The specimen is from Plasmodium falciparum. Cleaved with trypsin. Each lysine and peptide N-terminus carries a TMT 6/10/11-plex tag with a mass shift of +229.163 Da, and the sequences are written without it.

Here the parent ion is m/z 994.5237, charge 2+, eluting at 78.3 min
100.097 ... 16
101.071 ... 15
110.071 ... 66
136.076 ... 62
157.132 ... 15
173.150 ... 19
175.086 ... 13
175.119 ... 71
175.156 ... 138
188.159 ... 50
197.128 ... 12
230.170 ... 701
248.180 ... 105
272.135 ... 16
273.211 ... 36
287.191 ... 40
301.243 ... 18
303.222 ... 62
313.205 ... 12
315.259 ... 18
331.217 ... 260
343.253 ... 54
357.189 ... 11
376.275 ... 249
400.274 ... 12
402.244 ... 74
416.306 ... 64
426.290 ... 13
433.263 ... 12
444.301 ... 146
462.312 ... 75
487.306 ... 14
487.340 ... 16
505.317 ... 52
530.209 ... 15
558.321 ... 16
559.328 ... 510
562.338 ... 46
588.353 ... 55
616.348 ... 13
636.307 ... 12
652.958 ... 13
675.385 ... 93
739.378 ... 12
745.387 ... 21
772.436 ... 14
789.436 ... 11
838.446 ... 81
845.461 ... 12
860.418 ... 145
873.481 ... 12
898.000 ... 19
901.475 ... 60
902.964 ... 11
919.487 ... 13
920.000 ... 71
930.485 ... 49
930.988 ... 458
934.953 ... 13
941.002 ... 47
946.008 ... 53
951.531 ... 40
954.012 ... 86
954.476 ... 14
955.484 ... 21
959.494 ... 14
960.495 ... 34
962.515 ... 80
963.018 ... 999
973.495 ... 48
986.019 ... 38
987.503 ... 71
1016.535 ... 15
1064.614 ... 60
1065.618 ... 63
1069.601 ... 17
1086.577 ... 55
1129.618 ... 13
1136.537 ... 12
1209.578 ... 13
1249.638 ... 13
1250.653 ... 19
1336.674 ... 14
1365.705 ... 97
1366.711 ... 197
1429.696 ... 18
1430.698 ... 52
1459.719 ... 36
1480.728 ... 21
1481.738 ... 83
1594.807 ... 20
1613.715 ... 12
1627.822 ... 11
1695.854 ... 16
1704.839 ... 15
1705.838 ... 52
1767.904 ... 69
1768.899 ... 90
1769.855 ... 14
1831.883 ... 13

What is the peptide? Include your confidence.
TIN[+0.9840]GEDILYSM[+15.9949]EK (99%)

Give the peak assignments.
376.275  y1
505.317  y2
739.378  y4
1429.696  y10
331.217  b1
444.301  b2
559.328  b3
616.348  b4
745.387  b5
860.418  b6
973.495  b7
1086.577  b8
1249.638  b9
1336.674  b10
487.306  y2-H2O
675.385  y4-CH4SO
838.446  y5-CH4SO
951.531  y6-CH4SO
1064.614  y7-CH4SO
1365.705  y10-CH4SO
1480.728  y11-CH4SO
426.290  b2-H2O
955.484  b7-H2O
303.222  a1
416.306  a2
588.353  a4
962.515  parent-CH4SO^2
986.019  parent-NH3^2
136.076  immonium Y
230.170  intact tag
1065.618  y7-CH4SO M+1

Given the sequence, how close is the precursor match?
Theoretical m/z 994.5186; mass error +5.2 ppm.

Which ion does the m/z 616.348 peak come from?
The peak at m/z 616.348 is b4: the first 4 residues (TING), charge 1+.